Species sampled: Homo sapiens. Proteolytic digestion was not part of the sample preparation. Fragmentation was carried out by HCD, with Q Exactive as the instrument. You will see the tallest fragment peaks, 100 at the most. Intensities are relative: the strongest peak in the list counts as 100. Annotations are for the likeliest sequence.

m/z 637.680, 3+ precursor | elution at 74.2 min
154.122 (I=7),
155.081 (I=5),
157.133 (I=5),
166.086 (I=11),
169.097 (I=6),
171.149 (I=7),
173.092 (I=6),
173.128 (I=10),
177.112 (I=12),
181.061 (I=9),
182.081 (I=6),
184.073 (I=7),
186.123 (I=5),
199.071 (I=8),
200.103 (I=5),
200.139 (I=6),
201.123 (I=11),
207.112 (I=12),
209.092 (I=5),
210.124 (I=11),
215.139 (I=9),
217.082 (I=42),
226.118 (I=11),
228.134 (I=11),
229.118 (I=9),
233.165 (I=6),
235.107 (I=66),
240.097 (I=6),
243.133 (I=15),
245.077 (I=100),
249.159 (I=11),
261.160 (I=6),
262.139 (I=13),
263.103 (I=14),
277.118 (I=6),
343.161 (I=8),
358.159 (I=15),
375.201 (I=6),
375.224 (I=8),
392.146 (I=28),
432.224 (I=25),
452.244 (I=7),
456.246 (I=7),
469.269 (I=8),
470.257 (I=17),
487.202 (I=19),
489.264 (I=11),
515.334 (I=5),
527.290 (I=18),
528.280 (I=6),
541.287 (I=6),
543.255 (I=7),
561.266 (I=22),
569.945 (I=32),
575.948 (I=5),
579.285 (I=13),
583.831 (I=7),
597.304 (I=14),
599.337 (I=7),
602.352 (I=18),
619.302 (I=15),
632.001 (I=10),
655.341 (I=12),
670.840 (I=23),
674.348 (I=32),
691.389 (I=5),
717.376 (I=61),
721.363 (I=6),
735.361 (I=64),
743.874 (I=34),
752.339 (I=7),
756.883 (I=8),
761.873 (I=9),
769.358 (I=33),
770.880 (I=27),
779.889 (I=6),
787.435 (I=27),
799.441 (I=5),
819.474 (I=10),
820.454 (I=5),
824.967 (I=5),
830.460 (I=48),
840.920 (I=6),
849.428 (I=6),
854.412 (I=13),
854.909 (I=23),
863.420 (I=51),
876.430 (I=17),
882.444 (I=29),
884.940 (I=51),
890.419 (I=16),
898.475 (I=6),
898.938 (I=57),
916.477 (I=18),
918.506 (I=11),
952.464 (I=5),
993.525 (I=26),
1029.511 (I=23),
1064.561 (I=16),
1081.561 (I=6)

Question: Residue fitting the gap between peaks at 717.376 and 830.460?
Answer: A difference of 113.084 is observed; it matches leucine or isoleucine (L/I), residue mass 113.084.

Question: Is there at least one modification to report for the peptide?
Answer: No reportable modification.

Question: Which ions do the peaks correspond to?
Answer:
mz,ion
262.14,y2 +DK
375.22,y3 +L
489.26,y4 +N
602.35,y5 +L
717.38,y6 +D
830.46,y7 +L
993.53,y8 +Y
1064.56,y9 +A
824.97,y14++
599.34,y15+++ +F
263.10,b2 +DF
918.51,b8
1081.56,b9 +Y
541.29,b9++
655.34,b11++ +LD
235.11,a2
632.00,parent-NH3+++
343.16,internal DLN
456.25,internal LDLN

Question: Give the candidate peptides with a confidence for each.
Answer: DFNKKLTAYLDLNLDK
Confidence in the match: 0.99
Next best: none in contention